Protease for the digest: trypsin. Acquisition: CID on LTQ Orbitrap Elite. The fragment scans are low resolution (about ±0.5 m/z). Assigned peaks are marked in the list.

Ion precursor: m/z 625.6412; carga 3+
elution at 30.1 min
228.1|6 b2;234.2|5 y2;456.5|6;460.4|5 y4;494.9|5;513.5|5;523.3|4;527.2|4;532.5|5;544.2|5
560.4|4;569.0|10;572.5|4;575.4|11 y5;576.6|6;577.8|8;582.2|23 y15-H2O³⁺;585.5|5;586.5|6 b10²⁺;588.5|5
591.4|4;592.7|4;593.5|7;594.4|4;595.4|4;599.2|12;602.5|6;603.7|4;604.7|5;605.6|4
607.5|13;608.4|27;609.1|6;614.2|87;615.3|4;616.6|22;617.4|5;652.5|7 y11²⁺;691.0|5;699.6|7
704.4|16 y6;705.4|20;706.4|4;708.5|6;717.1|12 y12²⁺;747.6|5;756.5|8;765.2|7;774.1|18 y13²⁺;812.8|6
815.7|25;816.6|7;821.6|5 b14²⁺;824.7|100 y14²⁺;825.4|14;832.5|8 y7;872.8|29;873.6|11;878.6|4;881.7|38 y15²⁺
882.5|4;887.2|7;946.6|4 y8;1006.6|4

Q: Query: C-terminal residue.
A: It is lysine (K).

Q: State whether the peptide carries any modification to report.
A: No, none.

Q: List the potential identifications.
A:
1) INTNEKNDNQEDIISK [99%]

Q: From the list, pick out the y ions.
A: y2, y4, y5, y6, y7, y8, y11, y12, y13, y14 and y15.